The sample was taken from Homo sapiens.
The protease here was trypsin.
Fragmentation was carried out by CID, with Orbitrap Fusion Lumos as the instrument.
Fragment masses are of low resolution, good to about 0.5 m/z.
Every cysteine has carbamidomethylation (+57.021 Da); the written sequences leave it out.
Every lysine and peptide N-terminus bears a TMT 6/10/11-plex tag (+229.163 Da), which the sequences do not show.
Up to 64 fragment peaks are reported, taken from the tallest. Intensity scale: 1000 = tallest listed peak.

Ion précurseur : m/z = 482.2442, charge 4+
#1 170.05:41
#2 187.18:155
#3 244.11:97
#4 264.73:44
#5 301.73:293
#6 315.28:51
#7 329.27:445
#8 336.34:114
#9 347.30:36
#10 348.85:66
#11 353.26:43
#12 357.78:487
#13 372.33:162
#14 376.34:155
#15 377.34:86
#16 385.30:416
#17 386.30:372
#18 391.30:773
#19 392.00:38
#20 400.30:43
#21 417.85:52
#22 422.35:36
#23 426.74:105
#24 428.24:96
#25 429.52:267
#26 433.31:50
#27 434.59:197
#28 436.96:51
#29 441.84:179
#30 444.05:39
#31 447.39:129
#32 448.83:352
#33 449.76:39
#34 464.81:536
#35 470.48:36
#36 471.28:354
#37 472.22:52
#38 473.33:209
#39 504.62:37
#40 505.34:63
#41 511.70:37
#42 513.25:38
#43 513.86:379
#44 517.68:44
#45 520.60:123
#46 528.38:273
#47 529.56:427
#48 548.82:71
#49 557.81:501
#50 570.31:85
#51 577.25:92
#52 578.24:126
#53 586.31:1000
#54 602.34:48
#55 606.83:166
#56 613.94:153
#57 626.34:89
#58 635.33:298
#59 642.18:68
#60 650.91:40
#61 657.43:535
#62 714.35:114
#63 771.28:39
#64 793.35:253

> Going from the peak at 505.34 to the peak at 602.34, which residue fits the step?
Peak-to-peak difference 97.00; matches proline (P), residue mass 97.05.

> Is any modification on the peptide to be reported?
Yes, the peptide bears phosphorylation on S12.

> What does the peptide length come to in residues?
A total of 15 residues.

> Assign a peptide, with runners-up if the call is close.
#1 LGAGEGGEASVS(ph)PEK: good, 95%

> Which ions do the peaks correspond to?
m/z 301.73: y3(2+)
m/z 315.28: a1
m/z 336.34: y4-98(2+)
m/z 372.33: a2
m/z 376.34: y1
m/z 385.30: y4(2+)
m/z 400.30: b2
m/z 429.52: y6-98(2+)
m/z 441.84: b8-18(2+)
m/z 464.81: y7-98(2+)
m/z 471.28: b3
m/z 472.22: b3+i
m/z 505.34: y2
m/z 513.86: y7(2+)
m/z 528.38: b4
m/z 529.56: y8-98(2+) or b10(2+)
m/z 557.81: y9-98(2+)
m/z 578.24: y8(2+)
m/z 586.31: y10-98(2+)
m/z 602.34: y3
m/z 606.83: y9(2+)
m/z 613.94: b12-98(2+)
m/z 635.33: y10(2+)
m/z 650.91: y11-98(2+)
m/z 657.43: b5
m/z 714.35: b6

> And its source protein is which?
Treacle protein (TCOF1, Q13428), residues 1367 to 1381.

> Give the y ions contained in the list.
y1, y2, y3, y4, y7, y8, y9 and y10.

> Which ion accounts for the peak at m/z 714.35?
The ion b6 accounts for m/z 714.35: the first 6 residues (LGAGEG), charge 1+.